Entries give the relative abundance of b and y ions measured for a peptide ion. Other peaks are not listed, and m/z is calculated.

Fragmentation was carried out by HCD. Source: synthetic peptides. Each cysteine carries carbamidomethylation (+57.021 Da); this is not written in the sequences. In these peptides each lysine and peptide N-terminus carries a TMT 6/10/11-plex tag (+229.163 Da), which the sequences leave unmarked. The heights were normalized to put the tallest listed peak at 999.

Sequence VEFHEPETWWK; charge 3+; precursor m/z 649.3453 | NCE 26
329.239 10 b1
371.708 380 b4^2+
374.721 30 y3^2+
376.276 400 y1
425.245 20 y4^2+
436.229 929 b5^2+
458.281 100 b2
484.756 120 b6^2+
538.292 999 y6^2+
549.277 390 b7^2+
562.355 739 y2
599.801 320 b8^2+
602.814 60 y7^2+
605.350 130 b3
671.343 30 y8^2+
692.840 140 b9^2+
742.409 190 b4
744.877 40 y9^2+
748.434 270 y3
785.880 30 b10^2+
849.482 210 y4
871.451 539 b5
978.525 40 y5
1075.577 280 y6
1097.547 10 b7
1204.620 20 y7

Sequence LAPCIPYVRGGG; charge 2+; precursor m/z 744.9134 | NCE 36
190.082 10 y3
343.254 999 b1
346.183 70 y4
414.291 929 b2
445.252 50 y5
511.344 20 b3
538.271 20 y10^2+
608.315 30 y6
650.376 130 b9^2+
671.375 340 b4
705.368 450 y7
707.397 10 b11^2+
784.459 410 b5
818.452 90 y8
978.483 80 y9
1044.575 80 b7
1075.535 959 y10
1143.643 30 b8
1146.572 539 y11

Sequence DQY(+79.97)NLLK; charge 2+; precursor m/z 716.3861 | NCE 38
345.197 889 b1
376.276 999 y1
473.256 270 b2
489.360 440 y2
602.444 200 y3
830.328 300 b4
943.412 300 b5
959.516 70 y5
1056.496 220 b6
1087.575 70 y6

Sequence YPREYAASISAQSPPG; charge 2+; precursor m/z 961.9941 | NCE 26
173.092 100 y2
270.145 999 y3
357.177 160 y4
393.234 60 b1
485.235 10 y5
640.845 10 b9^2+
643.305 10 y7
684.361 30 b10^2+
719.880 40 b11^2+
775.430 10 b4
783.909 220 b12^2+
827.425 599 b13^2+
875.952 100 b14^2+
924.478 20 b15^2+
1009.530 10 b6
1080.568 20 b7
1280.684 30 b9
1367.716 20 b10
1438.753 20 b11
1530.755 30 y15
1566.811 70 b12
1653.843 210 b13

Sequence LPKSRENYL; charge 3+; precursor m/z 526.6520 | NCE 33
132.102 130 y1
295.165 130 y2
343.254 430 b1
399.286 230 b3^2+
442.802 90 b4^2+
520.853 50 b5^2+
585.374 50 b6^2+
618.351 999 y8^2+
642.395 60 b7^2+
723.927 30 b8^2+

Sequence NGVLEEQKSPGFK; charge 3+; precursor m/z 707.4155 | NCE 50
344.213 619 b1
376.276 539 y1
401.235 999 b2
500.303 779 b3
523.344 130 y2
580.366 150 y3
613.387 330 b4
677.418 509 y4
742.430 330 b5
764.450 170 y5
871.472 190 b6
999.531 80 b7

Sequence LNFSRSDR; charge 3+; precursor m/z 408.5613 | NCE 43
175.119 999 y1
267.143 30 y4^2+
290.146 90 y2
310.659 30 y5^2+
343.254 609 b1
377.178 340 y3
384.193 50 y6^2+
441.215 110 y7^2+
457.297 699 b2
525.282 50 b7^2+
533.279 20 y4
691.398 20 b4

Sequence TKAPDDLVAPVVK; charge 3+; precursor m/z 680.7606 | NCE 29
336.236 200 y4^2+
371.755 30 y5^2+
376.276 110 y1
380.260 50 b3^2+
475.344 90 y2
486.300 220 b5^2+
543.813 539 b6^2+
574.413 30 y3
600.355 260 b7^2+
649.890 589 b8^2+
671.465 579 y4
685.408 999 b9^2+
733.935 30 b10^2+
742.502 240 y5
783.469 70 b11^2+
841.571 70 y6
954.655 140 y7
1069.682 70 y8
1281.762 20 y10
1298.772 60 b8
1369.809 80 b9